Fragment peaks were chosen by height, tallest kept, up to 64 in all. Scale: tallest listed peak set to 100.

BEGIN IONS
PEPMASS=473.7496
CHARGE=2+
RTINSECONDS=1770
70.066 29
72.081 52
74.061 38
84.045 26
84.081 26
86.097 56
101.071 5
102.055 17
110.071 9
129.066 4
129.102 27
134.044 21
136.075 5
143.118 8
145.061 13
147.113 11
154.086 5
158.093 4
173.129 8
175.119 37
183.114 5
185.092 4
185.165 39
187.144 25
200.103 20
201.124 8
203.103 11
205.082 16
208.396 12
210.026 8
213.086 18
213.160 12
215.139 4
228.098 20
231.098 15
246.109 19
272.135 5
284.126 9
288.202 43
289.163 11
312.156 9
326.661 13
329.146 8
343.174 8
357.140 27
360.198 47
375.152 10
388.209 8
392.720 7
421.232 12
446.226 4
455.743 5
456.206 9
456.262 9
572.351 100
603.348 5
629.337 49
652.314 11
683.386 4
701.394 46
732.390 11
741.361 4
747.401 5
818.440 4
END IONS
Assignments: 572.35 y5 | 86.10 imm. L/I | 72.08 imm. V | 360.20 y3 | 701.39 y6 | 185.17 int. VI-CO | 74.06 imm. T | 175.12 y1 | 357.14 b4-H2O | 84.05 imm. E-H2O | 228.10 b3-H2O | 246.11 b3 | 213.09 int. TE-H2O | 102.06 imm. E | 231.10 int. TE | 145.06 b2 | 421.23 y8-H2O++ | 213.16 int. VI | 289.16 y2 | 203.10 int. TE-CO | 375.15 b4 | 456.21 b5-H2O | 456.26 y4-NH3 | 343.17 y3-NH3 | 392.72 y7-H2O++ | 272.14 y2-NH3 | 683.39 y6-H2O | 158.09 y1-NH3
Peptide matches:
1) SGTEVIANR - 99%
Calculated mass: 945.4880 Da
Precursor error: -3.5 ppm
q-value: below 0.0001
Protein match: TRAP transport system solute receptor (RAM_11070, A0A9R0U7H1)
Protein positions: 158-166
Species: Amycolatopsis mediterranei
Order not shown by the fragments: S1-G2, V5-I6

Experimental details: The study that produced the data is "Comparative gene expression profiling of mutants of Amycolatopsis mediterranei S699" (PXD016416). The sample comes from Amycolatopsis mediterranei S699. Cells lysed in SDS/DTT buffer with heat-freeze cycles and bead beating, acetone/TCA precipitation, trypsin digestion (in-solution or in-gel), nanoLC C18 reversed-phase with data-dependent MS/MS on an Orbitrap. Recorded for this sample: material: cells. Proteins were subjected to digestion with trypsin. Data acquired on Q Exactive.